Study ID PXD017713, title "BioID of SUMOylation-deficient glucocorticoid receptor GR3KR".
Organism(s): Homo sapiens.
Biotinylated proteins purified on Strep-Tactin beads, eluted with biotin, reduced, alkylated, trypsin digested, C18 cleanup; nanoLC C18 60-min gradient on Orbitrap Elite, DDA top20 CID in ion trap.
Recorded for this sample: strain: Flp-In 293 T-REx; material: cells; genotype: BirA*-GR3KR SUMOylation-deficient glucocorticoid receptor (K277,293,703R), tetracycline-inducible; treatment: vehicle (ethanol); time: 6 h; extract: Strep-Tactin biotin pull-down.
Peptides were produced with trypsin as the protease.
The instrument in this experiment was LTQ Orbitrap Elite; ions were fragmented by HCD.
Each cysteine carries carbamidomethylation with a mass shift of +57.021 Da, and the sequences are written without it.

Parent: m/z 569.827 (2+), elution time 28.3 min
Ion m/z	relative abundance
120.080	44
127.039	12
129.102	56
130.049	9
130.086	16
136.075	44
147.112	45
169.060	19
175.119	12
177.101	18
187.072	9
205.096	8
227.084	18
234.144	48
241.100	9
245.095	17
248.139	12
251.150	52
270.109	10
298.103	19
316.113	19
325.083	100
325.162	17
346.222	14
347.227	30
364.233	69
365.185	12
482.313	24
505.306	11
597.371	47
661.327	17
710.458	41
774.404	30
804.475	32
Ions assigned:
y1-H2O+ 129.10
y1-NH3+ 130.09
y1+ 147.11
b2-H2O+ 169.06
b2+ 187.07
y2+ 234.14
b3-H2O+ 298.10
b3+ 316.11
y3+ 347.23
int. IIH 364.23
y9++ 505.31
y5+ 597.37
b6-H2O+ 661.33
y6+ 710.46
b7-H2O+ 774.40
Best hit: EGEIIHLISK
Match confidence: very high
Mods: none | Molecular formula: C51H87N13O16 | Bonds covered: 8 of 9 | Source protein: CD2-associated protein (CD2AP, Q9Y5K6) | Order not shown by the fragments: H6-L7